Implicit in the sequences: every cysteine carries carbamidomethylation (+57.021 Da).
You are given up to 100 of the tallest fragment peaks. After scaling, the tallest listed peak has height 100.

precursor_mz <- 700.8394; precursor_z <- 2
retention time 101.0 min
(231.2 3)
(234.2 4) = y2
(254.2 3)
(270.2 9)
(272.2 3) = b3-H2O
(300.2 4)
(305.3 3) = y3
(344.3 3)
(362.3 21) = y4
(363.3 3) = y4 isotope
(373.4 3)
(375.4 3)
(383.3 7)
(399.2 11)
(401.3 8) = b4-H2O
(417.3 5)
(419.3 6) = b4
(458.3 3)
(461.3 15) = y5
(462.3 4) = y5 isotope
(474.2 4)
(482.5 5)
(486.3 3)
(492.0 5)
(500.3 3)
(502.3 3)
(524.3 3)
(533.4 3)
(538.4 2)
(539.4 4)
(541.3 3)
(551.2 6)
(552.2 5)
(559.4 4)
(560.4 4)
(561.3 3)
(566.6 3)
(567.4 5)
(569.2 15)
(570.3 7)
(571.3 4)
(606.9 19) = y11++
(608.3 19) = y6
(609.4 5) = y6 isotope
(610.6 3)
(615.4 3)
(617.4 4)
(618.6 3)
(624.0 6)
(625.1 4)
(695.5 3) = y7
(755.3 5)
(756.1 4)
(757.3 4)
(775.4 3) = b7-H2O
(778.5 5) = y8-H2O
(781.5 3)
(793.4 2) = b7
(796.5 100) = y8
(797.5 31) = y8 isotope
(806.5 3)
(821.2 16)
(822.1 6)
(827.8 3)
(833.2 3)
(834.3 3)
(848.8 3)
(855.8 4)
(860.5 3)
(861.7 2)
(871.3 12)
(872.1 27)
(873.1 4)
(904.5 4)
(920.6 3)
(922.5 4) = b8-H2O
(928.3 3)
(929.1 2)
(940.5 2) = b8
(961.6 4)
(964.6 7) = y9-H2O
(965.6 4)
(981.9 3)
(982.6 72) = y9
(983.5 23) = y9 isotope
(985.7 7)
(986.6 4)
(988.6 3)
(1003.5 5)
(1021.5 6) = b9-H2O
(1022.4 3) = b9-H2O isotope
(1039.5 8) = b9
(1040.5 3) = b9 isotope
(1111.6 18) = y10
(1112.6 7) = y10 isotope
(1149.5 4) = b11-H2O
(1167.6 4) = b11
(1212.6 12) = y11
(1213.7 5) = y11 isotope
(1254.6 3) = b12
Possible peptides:
* TSTEWTSFVGASK (99%)
Mods: none
Error: +1.6 ppm
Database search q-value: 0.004
Organism: Bdellovibrio bacteriovorus
Precursor neutral mass: 1399.664 Da

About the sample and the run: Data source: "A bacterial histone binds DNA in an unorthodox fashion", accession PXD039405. The sample: organism: Bdellovibrio bacteriovorus; material: cells; extract: sucrose gradient top fraction (soluble cytosolic proteins); method: LTQ Orbitrap Velos, CID, 120 min stepped gradient. Digestion of the proteins employed trypsin. Peptides were fragmented with CID. Fragments were measured at unit resolution, so match them within 0.5 m/z.